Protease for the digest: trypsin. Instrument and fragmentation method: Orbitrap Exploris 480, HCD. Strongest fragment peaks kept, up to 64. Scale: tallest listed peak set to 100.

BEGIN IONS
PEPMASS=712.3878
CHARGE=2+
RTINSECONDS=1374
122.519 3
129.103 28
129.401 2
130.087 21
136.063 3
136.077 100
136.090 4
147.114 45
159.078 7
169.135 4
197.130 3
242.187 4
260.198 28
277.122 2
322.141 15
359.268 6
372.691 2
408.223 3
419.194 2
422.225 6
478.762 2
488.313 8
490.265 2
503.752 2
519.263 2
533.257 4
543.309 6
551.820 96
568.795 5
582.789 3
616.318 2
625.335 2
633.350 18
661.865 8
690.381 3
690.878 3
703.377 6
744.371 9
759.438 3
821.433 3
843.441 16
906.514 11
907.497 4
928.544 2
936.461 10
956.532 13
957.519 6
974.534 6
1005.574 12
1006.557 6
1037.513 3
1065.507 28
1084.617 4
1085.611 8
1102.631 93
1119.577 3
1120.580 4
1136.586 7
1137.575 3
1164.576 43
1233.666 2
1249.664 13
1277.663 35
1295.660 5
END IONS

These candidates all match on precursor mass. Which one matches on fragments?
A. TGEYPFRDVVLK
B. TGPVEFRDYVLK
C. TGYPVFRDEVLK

Answer: C

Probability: 0.99
Marked peaks: y1-H2O (129.103), y1-NH3 (130.087), imm Y (136.077), y1 (147.114), b2 (159.078), int(PV-CO) (169.135), int(PV) (197.130), y2-H2O (242.187), y2 (260.198), b3 (322.141), y3 (359.268), b4 (419.194), y4 (488.313), b9++ (533.257), y9-NH3++ (543.309), y9++ (551.820), b10++ (582.789), y10++ (633.350), y11++ (661.865), parent-H2O++ (703.377), int(PVFRDE) (744.371), y6 (759.438), b7 (821.433), y7 (906.514), b8 (936.461), y8 (1005.574), a9 (1037.513), b9 (1065.507), y9-H2O (1084.617), y9-NH3 (1085.611), y9 (1102.631), a10 (1136.586), b10 (1164.576), a11 (1249.664), b11 (1277.663)